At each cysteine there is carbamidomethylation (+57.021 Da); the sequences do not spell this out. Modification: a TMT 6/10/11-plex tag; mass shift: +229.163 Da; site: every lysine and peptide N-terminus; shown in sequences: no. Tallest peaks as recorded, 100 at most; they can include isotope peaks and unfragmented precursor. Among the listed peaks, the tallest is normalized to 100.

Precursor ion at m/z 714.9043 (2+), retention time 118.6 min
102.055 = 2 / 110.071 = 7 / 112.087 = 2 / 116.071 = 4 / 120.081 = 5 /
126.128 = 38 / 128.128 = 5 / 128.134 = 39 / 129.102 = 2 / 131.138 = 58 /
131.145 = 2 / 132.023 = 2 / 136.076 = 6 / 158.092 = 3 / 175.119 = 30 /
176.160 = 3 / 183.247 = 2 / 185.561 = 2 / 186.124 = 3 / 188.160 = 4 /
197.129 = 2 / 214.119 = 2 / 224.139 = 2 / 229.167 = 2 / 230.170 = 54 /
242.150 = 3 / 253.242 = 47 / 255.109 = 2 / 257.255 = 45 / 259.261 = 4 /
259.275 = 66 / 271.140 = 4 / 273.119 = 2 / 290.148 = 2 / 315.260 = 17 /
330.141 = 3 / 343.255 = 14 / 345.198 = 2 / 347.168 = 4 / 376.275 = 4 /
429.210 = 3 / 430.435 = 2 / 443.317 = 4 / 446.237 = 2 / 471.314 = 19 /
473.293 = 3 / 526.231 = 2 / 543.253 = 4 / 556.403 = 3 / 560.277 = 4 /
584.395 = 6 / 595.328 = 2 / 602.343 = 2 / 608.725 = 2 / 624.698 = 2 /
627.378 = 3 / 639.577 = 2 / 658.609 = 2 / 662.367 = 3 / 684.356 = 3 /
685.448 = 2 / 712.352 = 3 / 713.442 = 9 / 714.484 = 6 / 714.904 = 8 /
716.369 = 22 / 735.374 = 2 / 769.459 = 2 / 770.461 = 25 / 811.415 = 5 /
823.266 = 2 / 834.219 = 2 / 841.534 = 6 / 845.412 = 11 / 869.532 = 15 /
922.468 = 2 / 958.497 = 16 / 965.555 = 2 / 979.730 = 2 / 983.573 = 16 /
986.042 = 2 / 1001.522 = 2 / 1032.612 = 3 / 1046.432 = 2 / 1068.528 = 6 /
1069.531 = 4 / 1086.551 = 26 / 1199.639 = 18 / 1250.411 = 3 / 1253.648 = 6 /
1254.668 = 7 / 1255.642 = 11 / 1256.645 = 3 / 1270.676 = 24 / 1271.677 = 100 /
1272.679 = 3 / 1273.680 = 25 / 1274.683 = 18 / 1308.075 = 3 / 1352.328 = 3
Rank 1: LQLEGVNVGDR
Conf.: almost certain, 99%
Alternatives: none in contention
PTMs: only the fixed ones
Monoisotopic mass: 1427.7935 Da
Intensity explained: 45%
Cleavages seen: 9 of 10
Observed mass: 1427.794 Da
Order not shown by the fragments: E4-G5
Identified fragments:
- 102.055: imm E
- 112.087: imm R-NH3
- 126.128: tag reporter
- 128.128: tag reporter
- 128.134: tag reporter
- 131.138: tag reporter
- 131.145: tag reporter
- 158.092: y1-NH3
- 175.119: y1
- 230.170: whole tag
- 271.140: int GVN
- 273.119: y2-NH3
- 290.148: y2
- 315.260: a1
- 330.141: y3-NH3
- 343.255: b1
- 347.168: y3
- 429.210: y4-NH3
- 443.317: a2
- 446.237: y4
- 471.314: b2
- 543.253: y5-NH3
- 556.403: a3
- 560.277: y5
- 584.395: b3
- 714.904: precursor++
- 770.461: b5
- 841.534: a6
- 845.412: y8
- 869.532: b6
- 958.497: y9
- 965.555: b7-H2O
- 983.573: b7
- 1086.551: y10

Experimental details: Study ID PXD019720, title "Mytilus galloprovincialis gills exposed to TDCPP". Species: Mytilus galloprovincialis. Recorded for this sample: run type: fraction series; material: gills; mixed conditions: control, solvent control (acetone) and TDCPP 10 µg/L at 7 and 28 days; extract: high pH reversed-phase peptide fraction; fraction: fraction 4. The digest was prepared with trypsin. For these measurements the instrument was LTQ Orbitrap Elite.